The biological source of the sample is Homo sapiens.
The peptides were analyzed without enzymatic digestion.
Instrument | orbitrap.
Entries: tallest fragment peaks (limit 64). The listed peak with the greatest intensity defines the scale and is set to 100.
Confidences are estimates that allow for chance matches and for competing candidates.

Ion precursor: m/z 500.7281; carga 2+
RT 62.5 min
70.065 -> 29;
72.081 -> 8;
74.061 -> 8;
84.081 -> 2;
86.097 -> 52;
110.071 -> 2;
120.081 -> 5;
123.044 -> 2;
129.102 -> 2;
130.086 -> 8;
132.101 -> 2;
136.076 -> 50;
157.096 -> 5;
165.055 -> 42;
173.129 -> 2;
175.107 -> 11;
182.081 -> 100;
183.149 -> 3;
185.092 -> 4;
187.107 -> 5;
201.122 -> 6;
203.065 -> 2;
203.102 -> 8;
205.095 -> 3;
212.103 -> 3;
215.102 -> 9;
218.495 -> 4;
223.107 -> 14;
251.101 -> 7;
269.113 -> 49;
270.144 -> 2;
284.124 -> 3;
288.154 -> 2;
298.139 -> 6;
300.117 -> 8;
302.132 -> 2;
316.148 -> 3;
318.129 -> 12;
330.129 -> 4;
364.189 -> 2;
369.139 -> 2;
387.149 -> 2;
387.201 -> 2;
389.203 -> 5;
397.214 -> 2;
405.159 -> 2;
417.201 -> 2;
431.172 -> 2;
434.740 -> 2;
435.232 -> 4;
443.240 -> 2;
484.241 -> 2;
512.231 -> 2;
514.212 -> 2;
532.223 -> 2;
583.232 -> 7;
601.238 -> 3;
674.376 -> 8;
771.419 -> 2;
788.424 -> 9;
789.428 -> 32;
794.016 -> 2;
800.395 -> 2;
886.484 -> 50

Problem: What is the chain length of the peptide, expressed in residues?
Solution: It has 9 residues.

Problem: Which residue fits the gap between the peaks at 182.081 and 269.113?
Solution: The residue matching the gap of 87.032 is serine (S), residue mass 87.032.

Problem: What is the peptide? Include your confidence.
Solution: TTDVDSLSY (very strong)

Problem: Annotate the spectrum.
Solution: 182.081 = y(1); 269.113 = y(2); 203.102 = b(2); 318.129 = b(3); 417.201 = b(4); 532.223 = b(5); 251.101 = y(2)-H2O; 364.189 = y(3)-H2O; 185.092 = b(2)-H2O; 300.117 = b(3)-H2O; 514.212 = b(5)-H2O; 601.238 = b(6)-H2O; 74.061 = a(1); 175.107 = a(2); 389.203 = a(4); 173.129 = internal SL-CO; 187.107 = internal DV-CO; 201.122 = internal SL; 203.065 = internal DS; 215.102 = internal DV; 270.144 = internal SLS-H2O; 284.124 = internal VDS-H2O; 288.154 = internal SLS; 298.139 = internal TDV-H2O; 302.132 = internal VDS; 316.148 = internal TDV; 330.129 = internal DVD; 72.081 = immonium V; 86.097 = immonium L/I; 136.076 = immonium Y

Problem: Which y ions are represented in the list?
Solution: y1 and y2.

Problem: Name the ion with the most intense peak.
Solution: m/z: 182.081 | Ion: y(1) | Description: the last residue (Y), charge 1+